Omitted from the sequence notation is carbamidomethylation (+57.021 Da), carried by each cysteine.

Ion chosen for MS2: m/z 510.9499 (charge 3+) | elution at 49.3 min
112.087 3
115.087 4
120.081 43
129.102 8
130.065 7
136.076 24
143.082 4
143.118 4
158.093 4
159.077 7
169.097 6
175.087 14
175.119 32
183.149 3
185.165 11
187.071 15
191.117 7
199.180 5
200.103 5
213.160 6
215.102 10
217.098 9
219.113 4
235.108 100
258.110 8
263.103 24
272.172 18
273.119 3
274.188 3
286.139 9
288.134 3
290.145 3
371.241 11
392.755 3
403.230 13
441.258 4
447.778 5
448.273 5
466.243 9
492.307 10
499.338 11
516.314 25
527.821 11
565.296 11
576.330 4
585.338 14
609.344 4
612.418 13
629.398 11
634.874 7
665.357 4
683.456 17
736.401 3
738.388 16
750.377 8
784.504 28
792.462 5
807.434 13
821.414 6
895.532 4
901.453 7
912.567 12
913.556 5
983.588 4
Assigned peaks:
- 112.087: imm. R-NH3
- 115.087: int. AA-CO
- 120.081: imm. F
- 143.082: int. AA
- 158.093: y1-NH3
- 159.077: int. DA-CO
- 175.119: y1
- 187.071: int. DA
- 200.103: int. AQ
- 215.102: int. VD
- 235.108: a2
- 258.110: int. DAA
- 263.103: b2
- 272.172: y2
- 286.139: int. VDA
- 371.241: y3
- 392.755: y7²⁺
- 447.778: y8-H2O²⁺
- 448.273: y8-NH3²⁺
- 492.307: y9²⁺
- 499.338: y4
- 527.821: y10²⁺
- 576.330: y11-H2O²⁺
- 585.338: y11²⁺
- 612.418: y5
- 634.874: y12²⁺
- 683.456: y6
- 784.504: y7
- 895.532: y8-NH3
- 912.567: y8
- 983.588: y9
Rank 1: DFVDAAQTALKVPR (near certain)
Chemical formula: C68H111N19O21; Precursor mass error: +5.0 ppm; Explained intensity: 63%; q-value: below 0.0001; Observed mass: 1529.828 Da

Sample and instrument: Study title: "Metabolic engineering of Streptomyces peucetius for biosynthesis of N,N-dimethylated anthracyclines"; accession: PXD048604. This sample is of Streptomyces peucetius subsp. caesius origin. The proteins were cleaved with trypsin. MS2 spectra: HCD, acquired on Q Exactive HF.